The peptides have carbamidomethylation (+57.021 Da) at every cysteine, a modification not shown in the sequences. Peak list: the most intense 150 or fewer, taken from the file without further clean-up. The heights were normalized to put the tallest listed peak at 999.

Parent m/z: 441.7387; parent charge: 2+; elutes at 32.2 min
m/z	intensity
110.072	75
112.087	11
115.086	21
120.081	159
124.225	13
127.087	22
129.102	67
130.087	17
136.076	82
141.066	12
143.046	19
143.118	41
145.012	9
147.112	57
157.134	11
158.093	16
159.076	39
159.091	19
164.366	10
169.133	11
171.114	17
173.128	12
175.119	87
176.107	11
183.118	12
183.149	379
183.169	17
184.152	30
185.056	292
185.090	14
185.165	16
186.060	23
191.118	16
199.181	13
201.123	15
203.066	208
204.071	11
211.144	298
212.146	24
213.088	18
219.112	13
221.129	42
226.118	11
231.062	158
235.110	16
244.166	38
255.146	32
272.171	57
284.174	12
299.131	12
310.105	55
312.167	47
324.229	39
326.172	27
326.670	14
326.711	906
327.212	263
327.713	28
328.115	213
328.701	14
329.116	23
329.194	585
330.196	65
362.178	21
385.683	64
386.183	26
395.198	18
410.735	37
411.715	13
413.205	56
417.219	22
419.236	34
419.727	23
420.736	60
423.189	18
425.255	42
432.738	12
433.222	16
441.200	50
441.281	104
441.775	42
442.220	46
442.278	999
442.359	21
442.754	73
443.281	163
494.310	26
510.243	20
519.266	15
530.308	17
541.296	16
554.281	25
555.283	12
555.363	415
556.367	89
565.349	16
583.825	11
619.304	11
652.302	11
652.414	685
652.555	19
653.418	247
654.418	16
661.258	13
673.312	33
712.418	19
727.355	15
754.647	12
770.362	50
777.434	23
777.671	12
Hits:
1. DDPLLGPR - 95%
Elemental formula: C38H63N11O13
Monoisotopic mass: 881.4607 Da
Mass error: +2.5 ppm
Intensity explained: 60%
Bonds covered: 5 of 7
Neutral mass: 881.463 Da
Residues the ladder does not order: none
Peaks accounted for: 112.087 -> immonium R-NH3, 143.118 -> int(LG-CO), 158.093 -> y1-NH3, 171.114 -> int(LG), 175.119 -> y1, 183.149 -> int(PL-CO), 184.152 -> int(PL-CO) isotope, 185.090 -> int(DP-CO), 203.066 -> a2, 204.071 -> a2 isotope, 211.144 -> int(PL), 212.146 -> int(PL) isotope, 213.088 -> int(DP), 231.062 -> b2, 255.146 -> y2-NH3, 272.171 -> y2, 310.105 -> b3-H2O, 312.167 -> y3-NH3, 324.229 -> int(PLL), 326.172 -> int(DPL), 326.711 -> y6++, 327.212 -> y6++ isotope, 327.713 -> y6++ 2nd isotope, 328.115 -> b3, 329.116 -> b3 isotope, 329.194 -> y3, 330.196 -> y3 isotope, 423.189 -> b4-H2O, 425.255 -> y4-NH3, 433.222 -> precursor-NH3++, 554.281 -> b5, 555.283 -> b5 isotope, 555.363 -> y5, 556.367 -> y5 isotope, 652.414 -> y6, 653.418 -> y6 isotope, 654.418 -> y6 2nd isotope

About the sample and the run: The material is from Mus musculus. Sample details: material: primary myoblasts; genotype: floxed control (Tnf flox); time: 2 days differentiation; extract: cytoplasmic protein fraction. Digest: trypsin. The peptide ions were fragmented by HCD; the mass spectrometer was Orbitrap Exploris 480.